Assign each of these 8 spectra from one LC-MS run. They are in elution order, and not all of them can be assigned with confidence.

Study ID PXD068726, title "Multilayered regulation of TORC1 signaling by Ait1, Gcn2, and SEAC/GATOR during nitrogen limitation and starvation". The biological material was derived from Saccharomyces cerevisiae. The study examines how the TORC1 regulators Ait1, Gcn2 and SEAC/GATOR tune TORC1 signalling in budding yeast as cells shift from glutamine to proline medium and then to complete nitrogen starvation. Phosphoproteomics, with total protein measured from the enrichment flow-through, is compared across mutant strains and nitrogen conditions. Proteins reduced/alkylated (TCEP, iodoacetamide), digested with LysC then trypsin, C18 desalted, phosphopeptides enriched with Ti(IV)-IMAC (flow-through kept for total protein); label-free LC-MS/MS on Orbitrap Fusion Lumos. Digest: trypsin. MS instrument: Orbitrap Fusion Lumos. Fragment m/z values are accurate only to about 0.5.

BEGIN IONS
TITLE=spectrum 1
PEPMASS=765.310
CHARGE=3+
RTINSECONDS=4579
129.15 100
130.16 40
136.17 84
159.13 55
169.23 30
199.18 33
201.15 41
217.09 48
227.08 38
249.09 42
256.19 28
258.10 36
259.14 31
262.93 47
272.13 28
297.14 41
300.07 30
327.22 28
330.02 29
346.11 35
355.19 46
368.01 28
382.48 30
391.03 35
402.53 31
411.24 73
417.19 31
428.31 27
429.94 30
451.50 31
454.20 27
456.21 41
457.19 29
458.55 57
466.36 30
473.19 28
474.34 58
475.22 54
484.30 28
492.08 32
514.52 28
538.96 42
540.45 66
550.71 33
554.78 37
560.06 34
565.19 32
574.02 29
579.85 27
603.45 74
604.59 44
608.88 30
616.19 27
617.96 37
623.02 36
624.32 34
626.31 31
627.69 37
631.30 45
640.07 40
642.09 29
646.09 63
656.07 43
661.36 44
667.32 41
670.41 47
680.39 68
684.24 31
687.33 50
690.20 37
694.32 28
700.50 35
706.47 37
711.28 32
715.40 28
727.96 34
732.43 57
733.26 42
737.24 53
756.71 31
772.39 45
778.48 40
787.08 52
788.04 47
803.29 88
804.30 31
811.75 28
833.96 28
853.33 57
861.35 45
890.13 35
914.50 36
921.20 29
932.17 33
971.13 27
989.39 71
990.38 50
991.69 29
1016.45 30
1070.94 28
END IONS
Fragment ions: 262.93 (b2) | 417.19 (y4) | 474.34 (y5) | 492.08 (b4) | 560.06 (y11^2+) | 579.85 (b10-H2O^2+) | 603.45 (y6) | 646.09 (y13^2+) | 715.40 (y7-NH3) | 732.43 (y7) | 803.29 (y8) | 804.30 (y8 iso1) | 989.39 (y10) | 990.38 (y10 iso1) | 1016.45 (y19^2+)
Call: M[+15.9949]DTQMTLS[+79.9663]GDEGEAEEGGGRK
Estimated probability: 0.90
Alternatives: M[+15.9949]DTQMT[+79.9663]LSGDEGEAEEGGGRK [0.10]
The fragments leave the site open.
Mods: oxidation on M1 and phosphorylation on S8
Backbone bonds with an ion: 10 of 20
Protein's organism: Saccharomyces cerevisiae
Stretches of unproven order: M1-D2, T3-Q4, M5-S8, G9-D10, G12-E13, G18-K21

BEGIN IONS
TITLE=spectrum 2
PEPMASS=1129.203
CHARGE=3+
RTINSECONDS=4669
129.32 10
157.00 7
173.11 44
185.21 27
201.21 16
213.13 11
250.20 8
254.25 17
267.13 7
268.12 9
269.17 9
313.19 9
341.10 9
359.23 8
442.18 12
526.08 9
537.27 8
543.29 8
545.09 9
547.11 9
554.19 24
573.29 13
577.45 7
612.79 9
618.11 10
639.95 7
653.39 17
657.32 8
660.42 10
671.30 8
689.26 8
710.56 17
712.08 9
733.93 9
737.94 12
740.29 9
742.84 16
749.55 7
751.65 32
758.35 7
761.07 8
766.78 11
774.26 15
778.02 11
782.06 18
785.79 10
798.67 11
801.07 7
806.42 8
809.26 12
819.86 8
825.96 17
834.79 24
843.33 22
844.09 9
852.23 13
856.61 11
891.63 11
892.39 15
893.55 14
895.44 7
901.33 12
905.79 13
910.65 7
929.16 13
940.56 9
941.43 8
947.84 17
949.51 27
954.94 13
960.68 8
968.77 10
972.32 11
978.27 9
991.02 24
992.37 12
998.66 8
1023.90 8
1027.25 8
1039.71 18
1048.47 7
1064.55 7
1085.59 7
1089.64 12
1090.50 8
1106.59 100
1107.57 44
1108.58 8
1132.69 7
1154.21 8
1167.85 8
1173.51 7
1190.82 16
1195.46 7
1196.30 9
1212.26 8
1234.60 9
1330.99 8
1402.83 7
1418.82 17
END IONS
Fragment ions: 173.11 (a2) | 201.21 (b2) | 537.27 (y4-NH3) | 554.19 (y4) | 618.11 (y10^2+) | 653.39 (y5) | 660.42 (b7) | 751.65 (y13-H3PO4^2+) | 892.39 (y15^2+) | 895.44 (y7) | 910.65 (y25-H3PO4^3+) | 972.32 (y26^3+) | 998.66 (y17^2+) | 1023.90 (b20-H2O^2+) | 1089.64 (y9-NH3) | 1106.59 (y9) | 1107.57 (y9 iso1) | 1234.60 (y10) | 1418.82 (y12)
Call: SLPSSSTTNTNSNVPDPST[+79.9663]PSKPNLEVNHQR
Estimated probability: 0.80
Alternatives: SLPSSSTTNTNSNVPDPS[+79.9663]TPSKPNLEVNHQR [0.10]; SLPSSSTTNTNSNVPDPSTPS[+79.9663]KPNLEVNHQR [0.05]
The fragments leave the site open.
Protein's organism: Saccharomyces cerevisiae

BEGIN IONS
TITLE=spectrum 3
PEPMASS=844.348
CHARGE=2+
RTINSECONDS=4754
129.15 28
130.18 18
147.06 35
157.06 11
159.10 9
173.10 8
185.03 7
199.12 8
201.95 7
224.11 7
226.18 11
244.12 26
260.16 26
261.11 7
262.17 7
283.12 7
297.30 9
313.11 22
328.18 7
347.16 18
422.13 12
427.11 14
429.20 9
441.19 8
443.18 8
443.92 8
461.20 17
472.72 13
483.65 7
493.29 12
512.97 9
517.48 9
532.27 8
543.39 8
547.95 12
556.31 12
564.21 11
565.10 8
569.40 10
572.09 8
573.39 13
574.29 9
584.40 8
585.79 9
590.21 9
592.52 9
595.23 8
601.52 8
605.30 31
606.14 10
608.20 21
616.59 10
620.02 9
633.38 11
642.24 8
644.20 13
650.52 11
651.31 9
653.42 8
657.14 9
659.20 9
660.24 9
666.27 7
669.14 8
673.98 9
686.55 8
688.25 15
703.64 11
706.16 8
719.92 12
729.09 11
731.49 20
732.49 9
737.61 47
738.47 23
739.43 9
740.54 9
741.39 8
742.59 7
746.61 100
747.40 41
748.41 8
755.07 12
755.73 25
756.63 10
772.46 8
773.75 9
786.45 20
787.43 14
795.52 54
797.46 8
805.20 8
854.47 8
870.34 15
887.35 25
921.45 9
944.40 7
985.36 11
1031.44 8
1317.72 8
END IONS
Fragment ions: 129.15 (a1 or y1-H2O) | 147.06 (y1) | 226.18 (b2-H2O) | 244.12 (b2) | 260.16 (y2) | 313.11 (b3-H3PO4) | 347.16 (y3) | 427.11 (b4-H3PO4) | 443.18 (y4-H2O) | 461.20 (y4) | 493.29 (b8-H3PO4^2+) | 590.21 (b5-H3PO4) | 605.30 (y6) | 606.14 (y6 iso1) | 688.25 (b5) | 795.52 (prec-H3PO4^2+) | 870.34 (b7-H3PO4) | 985.36 (b8-H3PO4)
Call: RSS[+79.9663]NYS[+79.9663]LDGSNSLK
Estimated probability: 0.75
Alternatives: RS[+79.9663]SNYS[+79.9663]LDGSNSLK [0.15]
The fragments leave the site open.
Protein's organism: Saccharomyces cerevisiae

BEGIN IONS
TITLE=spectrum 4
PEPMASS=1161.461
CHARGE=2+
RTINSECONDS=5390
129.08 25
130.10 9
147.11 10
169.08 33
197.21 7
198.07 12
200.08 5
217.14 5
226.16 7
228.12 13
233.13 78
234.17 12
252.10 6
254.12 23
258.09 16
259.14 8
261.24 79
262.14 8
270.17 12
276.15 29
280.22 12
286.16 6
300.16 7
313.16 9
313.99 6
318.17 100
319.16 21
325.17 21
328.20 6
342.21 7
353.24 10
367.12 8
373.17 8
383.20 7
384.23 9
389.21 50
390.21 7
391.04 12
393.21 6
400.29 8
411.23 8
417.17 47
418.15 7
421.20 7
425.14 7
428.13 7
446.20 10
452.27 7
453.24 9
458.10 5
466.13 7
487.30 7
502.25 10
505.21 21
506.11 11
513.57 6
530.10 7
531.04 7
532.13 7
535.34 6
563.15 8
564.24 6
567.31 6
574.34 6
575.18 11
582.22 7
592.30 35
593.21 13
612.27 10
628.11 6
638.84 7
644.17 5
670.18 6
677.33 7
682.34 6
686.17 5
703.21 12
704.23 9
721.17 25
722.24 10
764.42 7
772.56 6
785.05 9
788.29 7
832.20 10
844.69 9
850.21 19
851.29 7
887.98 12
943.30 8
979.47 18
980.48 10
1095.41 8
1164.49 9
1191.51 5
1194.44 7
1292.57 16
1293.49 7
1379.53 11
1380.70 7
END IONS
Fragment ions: 129.08 (y1-H2O) | 147.11 (y1) | 233.13 (a2) | 258.09 (y2-H2O) | 261.24 (b2) | 276.15 (y2) | 300.16 (b3-H2O) | 318.17 (b3) | 373.17 (y3-H2O) | 389.21 (a4) | 391.04 (y3) | 417.17 (b4) | 418.15 (b4 iso1) | 487.30 (y4-H2O) | 502.25 (a5) | 505.21 (y4) | 530.10 (b5) | 574.34 (y5-H2O) | 575.18 (y5-NH3) | 582.22 (y10-H3PO4^2+) | 592.30 (y5) | 593.21 (y5 iso1) | 644.17 (b6) | 703.21 (y6-H2O) | 721.17 (y6) | 722.24 (y6 iso1) | 850.21 (y7) | 851.29 (y7 iso1) | 979.47 (y8) | 980.48 (y8 iso1) | 1292.57 (y11-H3PO4) | 1293.49 (y11-H3PO4 iso1) | 1379.53 (y12-H3PO4) | 1380.70 (y12-H3PO4 iso1)
Call: M[+15.9949]IGVLNNSSES[+79.9663]DEEESNDEK
Estimated probability: 0.50
Alternatives: M[+15.9949]IGVLNNSS[+79.9663]ESDEEESNDEK [0.30]; M[+15.9949]IGVLNNS[+79.9663]SESDEEESNDEK [0.15]
The fragments leave the site open.
Protein's organism: Saccharomyces cerevisiae

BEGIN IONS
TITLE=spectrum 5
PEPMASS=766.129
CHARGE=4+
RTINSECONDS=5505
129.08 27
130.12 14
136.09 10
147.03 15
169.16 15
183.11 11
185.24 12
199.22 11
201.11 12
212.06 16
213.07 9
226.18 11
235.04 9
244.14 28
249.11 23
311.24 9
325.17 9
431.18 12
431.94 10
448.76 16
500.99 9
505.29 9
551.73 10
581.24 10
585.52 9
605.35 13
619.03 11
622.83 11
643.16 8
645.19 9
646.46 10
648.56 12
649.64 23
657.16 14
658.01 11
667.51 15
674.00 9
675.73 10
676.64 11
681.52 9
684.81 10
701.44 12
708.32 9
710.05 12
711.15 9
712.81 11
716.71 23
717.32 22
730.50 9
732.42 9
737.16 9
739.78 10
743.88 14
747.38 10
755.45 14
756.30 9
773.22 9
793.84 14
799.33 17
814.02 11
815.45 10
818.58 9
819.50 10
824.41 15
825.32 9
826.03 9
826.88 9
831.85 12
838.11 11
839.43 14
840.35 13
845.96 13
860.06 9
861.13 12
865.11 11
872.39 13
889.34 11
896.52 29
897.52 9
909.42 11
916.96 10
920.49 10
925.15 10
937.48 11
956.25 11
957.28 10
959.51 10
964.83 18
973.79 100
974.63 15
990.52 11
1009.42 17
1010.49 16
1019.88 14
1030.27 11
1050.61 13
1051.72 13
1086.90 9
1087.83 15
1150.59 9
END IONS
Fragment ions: 147.03 (y1) | 581.24 (b5-H3PO4) | 605.35 (y5) | 799.33 (b14^2+) | 839.43 (y7) | 865.11 (b16-H3PO4^2+) | 889.34 (b7) | 896.52 (y8 or y16^2+) | 925.15 (y17^2+) | 973.79 (y18^2+) | 1009.42 (y9) | 1030.27 (y19^2+)
Call: KTTT[+79.9663]S[+79.9663]PINIPGGNRDNLIIGPHSHSFK
Estimated probability: 0.35
Alternatives: KTT[+79.9663]TS[+79.9663]PINIPGGNRDNLIIGPHSHSFK [0.25]; KT[+79.9663]TTS[+79.9663]PINIPGGNRDNLIIGPHSHSFK [0.25]
The fragments leave the site open.
Protein's organism: Saccharomyces cerevisiae

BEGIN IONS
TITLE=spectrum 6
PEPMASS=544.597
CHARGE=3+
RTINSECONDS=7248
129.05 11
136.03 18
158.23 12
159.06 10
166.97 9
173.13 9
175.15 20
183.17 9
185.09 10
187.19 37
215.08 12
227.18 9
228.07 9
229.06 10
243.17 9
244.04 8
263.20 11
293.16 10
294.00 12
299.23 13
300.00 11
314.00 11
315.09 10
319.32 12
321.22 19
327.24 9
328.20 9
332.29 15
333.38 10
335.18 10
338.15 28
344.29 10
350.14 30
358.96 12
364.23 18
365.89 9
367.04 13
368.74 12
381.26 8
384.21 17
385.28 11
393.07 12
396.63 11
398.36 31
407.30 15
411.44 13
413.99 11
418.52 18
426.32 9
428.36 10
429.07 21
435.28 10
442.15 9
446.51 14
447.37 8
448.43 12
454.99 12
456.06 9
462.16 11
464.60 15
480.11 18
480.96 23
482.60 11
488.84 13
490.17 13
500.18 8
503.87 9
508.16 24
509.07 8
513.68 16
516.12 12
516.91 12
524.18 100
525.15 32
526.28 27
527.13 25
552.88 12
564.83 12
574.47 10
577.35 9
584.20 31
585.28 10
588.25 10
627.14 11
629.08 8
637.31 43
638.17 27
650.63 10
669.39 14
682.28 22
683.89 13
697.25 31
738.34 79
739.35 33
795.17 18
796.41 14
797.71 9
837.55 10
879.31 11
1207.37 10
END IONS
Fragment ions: 136.03 (imm Y) | 175.15 (y1) | 338.15 (y2) | 398.36 (b6^2+) | 524.18 (y3) | 525.15 (y3 iso1) | 584.20 (b5-H3PO4) | 585.28 (b5-H3PO4 iso1) | 637.31 (y4) | 682.28 (b5) | 697.25 (b6-H3PO4) | 738.34 (y5) | 739.35 (y5 iso1) | 795.17 (b6) | 837.55 (y6)
Call: AYT[+79.9663]HEIVTLWYR
Estimated probability: 0.98
Mods: phosphorylation on T3
Backbone bonds with an ion: 7 of 11
Protein's organism: Saccharomyces cerevisiae
Stretches of unproven order: A1-E5

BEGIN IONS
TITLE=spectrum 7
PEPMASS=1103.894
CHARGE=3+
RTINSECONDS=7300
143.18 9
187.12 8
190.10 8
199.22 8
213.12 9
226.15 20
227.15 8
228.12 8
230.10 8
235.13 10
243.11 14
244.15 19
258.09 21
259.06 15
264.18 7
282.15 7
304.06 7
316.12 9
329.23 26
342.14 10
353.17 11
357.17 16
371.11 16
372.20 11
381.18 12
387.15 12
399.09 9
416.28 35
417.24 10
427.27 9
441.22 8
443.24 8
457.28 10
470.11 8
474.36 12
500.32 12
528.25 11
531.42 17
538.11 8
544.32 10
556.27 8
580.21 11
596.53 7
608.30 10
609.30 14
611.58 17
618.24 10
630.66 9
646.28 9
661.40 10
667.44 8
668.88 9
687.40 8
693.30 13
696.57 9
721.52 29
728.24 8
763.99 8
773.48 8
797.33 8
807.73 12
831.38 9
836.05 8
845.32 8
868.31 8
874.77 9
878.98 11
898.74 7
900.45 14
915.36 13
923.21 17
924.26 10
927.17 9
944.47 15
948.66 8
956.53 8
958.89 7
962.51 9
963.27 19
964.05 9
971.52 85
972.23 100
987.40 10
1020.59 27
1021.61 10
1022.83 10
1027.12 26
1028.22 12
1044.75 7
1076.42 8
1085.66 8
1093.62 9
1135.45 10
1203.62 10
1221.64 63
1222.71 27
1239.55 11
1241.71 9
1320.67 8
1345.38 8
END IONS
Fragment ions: 187.12 (b2) | 226.15 (b3-H2O) | 244.15 (b3) | 329.23 (a4) | 357.17 (b4) | 416.28 (y3) | 417.24 (y3 iso1) | 531.42 (y4) | 646.28 (y5) | 773.48 (y13^2+) | 900.45 (y8-H3PO4) | 923.21 (y18-H3PO4^2+ or y17^2+) | 944.47 (b9) | 972.23 (y18^2+) | 1020.59 (y19^2+) | 1044.75 (b21^2+) | 1221.64 (y11-H3PO4) | 1222.71 (y11-H3PO4 iso1)
Call: VSGILEETDVVQPPSVGGILPHSGS[+79.9663]QDDLRK
Estimated probability: 0.85
Alternatives: VSGILEETDVVQPPSVGGILPHS[+79.9663]GSQDDLRK [0.15]
The fragments leave the site open.
Mods: phosphorylation on S25
Backbone bonds with an ion: 11 of 30
Protein's organism: Saccharomyces cerevisiae
Stretches of unproven order: V1-S2, L5-D9, V10-Q12, P14-G18, I19-P21, H22-Q26, L29-K31

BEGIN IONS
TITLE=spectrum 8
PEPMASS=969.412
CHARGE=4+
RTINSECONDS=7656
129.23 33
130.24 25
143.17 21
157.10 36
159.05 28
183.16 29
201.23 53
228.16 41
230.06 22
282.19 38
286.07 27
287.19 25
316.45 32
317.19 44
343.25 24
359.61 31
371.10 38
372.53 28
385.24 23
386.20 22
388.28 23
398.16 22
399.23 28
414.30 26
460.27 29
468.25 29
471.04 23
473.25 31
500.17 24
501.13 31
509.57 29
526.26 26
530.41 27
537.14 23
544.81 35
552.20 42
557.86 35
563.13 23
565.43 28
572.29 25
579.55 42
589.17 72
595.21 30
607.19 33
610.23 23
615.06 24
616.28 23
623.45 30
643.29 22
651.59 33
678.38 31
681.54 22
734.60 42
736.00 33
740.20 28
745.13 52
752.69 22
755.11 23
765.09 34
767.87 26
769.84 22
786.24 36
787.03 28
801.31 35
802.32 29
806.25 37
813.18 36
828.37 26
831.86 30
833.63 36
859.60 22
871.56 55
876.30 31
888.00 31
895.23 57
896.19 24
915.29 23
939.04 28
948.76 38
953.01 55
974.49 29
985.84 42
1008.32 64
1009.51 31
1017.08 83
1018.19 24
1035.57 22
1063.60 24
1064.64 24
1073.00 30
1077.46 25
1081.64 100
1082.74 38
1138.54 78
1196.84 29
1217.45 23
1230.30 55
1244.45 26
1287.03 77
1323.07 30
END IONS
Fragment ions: 157.10 (y1-H2O or b2-H2O) | 317.19 (b4) | 385.24 (y3-H2O) | 388.28 (b5) | 460.27 (y4) | 572.29 (b7-H2O or y5-NH3) | 589.17 (y5) | 745.13 (y13^2+) | 833.63 (y7) | 859.60 (y15^2+) | 1017.08 (y18^2+) | 1081.64 (y19^2+) | 1230.30 (b25-H3PO4^2+ or y22-H3PO4^2+)
Call: SSAAASDNDSIDAIS[+79.9663]DLEEDANDGLVDRDEDEGVER
Estimated probability: 0.25
Alternatives: SSAAASDNDS[+79.9663]IDAISDLEEDANDGLVDRDEDEGVER [0.20]; S[+79.9663]SAAASDNDSIDAISDLEEDANDGLVDRDEDEGVER [0.20]; SSAAAS[+79.9663]DNDSIDAISDLEEDANDGLVDRDEDEGVER [0.15]
The fragments leave the site open.